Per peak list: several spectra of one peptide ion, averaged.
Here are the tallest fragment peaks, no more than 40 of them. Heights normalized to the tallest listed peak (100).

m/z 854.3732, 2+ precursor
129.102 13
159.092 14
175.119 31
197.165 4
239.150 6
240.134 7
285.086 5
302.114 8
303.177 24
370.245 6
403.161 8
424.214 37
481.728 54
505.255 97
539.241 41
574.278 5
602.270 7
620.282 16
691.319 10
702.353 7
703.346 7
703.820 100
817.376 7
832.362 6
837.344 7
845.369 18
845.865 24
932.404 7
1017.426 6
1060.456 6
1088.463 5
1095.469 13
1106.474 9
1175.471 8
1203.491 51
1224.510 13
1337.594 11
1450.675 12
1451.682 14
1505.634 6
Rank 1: WDTLDDDRAN[+0.9840]GC[+57.0215]IR (99%)
Modifications: deamidation on N10 and carbamidomethylation on C12; Calculated monoisotopic mass: 1706.7318 Da; Explained intensity: 73%; Species: Escherichia coli
Peak labels: y(1) at 175.119; y(4) at 505.255; y(5) at 620.282; y(6) at 691.319; y(7)++ at 424.214; y(8)++ at 481.728; y(9)++ at 539.241; y(12)++ at 703.820; b(2) at 302.114; b(3) at 403.161; b(8) at 1017.426; b(9) at 1088.463; b(10) at 1203.491; y(9)-NH3 at 1060.456; y(10)-NH3 at 1175.471; prec-H2O++ at 845.369; prec-NH3++ at 845.865; imm W at 159.092

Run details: Organism: Escherichia coli. Ions fragmented via HCD.